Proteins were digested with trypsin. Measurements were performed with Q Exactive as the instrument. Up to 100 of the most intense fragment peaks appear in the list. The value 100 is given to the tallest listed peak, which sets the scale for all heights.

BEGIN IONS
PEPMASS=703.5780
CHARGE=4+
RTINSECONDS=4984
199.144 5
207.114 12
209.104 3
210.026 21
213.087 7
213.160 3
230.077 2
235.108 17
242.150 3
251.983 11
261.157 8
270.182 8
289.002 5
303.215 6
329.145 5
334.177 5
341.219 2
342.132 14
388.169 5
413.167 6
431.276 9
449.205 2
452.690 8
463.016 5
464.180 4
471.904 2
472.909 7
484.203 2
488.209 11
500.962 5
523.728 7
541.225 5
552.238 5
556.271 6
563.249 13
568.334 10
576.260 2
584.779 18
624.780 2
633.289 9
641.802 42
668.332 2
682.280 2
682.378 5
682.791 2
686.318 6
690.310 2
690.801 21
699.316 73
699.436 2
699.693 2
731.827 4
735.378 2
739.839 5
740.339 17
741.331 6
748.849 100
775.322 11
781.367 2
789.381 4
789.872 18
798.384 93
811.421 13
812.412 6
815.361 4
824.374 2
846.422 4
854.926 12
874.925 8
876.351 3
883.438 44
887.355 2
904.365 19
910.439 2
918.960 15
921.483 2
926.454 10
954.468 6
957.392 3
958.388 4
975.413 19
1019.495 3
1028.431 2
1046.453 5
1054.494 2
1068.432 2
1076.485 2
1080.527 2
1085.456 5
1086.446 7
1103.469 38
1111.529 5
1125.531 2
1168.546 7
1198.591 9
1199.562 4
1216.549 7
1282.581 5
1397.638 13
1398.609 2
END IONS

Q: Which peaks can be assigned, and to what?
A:
303.215: y2
431.276: y3
568.334: y4
682.378: y5
811.421: y6
926.454: y7
1054.494: y8
1111.529: y9
556.271: y9++
1168.546: y10
584.779: y10++
1282.581: y11
641.802: y11++
1397.638: y12
699.316: y12++
748.849: y13++
798.384: y14++
854.926: y15++
883.438: y16++
918.960: y17++
954.468: y18++
235.108: b2
334.177: b3
449.205: b4
563.249: b5
775.322: b7
904.365: b8
975.413: b9
1046.453: b10
1103.469: b11
1216.549: b12
576.260: y10-NH3++
633.289: y11-NH3++
690.310: y12-H2O++
690.801: y12-NH3++
739.839: y13-H2O++
740.339: y13-NH3++
789.381: y14-H2O++
789.872: y14-NH3++
846.422: y15-NH3++
874.925: y16-NH3++
910.439: y17-NH3++
887.355: b8-NH3
957.392: b9-H2O
958.388: b9-NH3
1028.431: b10-H2O
1085.456: b11-H2O
1086.446: b11-NH3
207.114: a2
199.144: int. VV
213.087: int. PD
213.160: int. IV
230.077: int. DN
242.150: int. AGI
270.182: int. GIV
329.145: int. VDN
341.219: int. AGIV
342.132: int. PDE
413.167: int. PDEA
484.203: int. PDEAA
541.225: int. PDEAAG

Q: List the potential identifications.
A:
  YAVDNPDEAAGIVVDNGGQDENHQKR	0.99

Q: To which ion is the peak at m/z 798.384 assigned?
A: The signal at m/z 798.384 corresponds to y14++, namely the last 14 residues (VVDNGGQDENHQKR), charge 2+.

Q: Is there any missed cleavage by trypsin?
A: 1: after K25.